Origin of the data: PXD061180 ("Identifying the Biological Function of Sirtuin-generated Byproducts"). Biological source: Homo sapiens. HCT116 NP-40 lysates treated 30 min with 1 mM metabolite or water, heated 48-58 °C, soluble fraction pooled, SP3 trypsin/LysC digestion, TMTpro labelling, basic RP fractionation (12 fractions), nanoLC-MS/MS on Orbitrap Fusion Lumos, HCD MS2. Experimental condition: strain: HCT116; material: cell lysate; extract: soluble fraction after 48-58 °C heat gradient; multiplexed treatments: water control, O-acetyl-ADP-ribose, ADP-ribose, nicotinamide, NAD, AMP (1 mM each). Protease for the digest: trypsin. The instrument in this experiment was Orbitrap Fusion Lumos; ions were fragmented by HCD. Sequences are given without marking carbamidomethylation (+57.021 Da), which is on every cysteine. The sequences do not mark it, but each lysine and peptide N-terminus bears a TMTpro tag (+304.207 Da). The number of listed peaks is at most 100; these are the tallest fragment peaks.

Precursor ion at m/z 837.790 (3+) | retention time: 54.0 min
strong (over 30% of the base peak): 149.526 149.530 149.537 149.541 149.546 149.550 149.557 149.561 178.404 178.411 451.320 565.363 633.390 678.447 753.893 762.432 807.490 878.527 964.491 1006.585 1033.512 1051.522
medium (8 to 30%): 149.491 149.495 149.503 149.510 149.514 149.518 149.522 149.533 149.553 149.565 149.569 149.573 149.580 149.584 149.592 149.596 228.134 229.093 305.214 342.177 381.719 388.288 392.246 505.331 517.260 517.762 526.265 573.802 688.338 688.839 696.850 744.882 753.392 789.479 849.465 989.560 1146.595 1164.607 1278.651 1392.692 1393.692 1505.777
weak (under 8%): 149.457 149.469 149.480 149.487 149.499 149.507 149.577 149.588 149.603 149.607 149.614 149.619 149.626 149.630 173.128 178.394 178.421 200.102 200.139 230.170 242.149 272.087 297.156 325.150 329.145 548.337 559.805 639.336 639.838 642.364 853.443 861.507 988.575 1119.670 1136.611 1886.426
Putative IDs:
1. SLQESDSINNLQAELNK (99%)
PTMs: only the fixed ones; Share of listed intensity explained: 39%; Bonds covered: 16 of 16; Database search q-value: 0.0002
What each peak is:
305.214	cleaved tag
329.145	QAE internal
342.177	INN internal
392.246	b1
451.320	y1
505.331	b2
548.337	y2-NH3
565.363	y2
633.390	b3
678.447	y3
762.432	b4
789.479	y4-H2O
807.490	y4
849.465	b5
861.507	y5-NH3
878.527	y5
964.491	b6
988.575	y6-H2O
989.560	y6-NH3
1006.585	y6
1033.512	b7-H2O
1051.522	b7
1119.670	y7
1136.611	a8
1146.595	b8-H2O
1164.607	b8
1278.651	b9
1392.692	b10
1393.692	b10 13C
1505.777	b11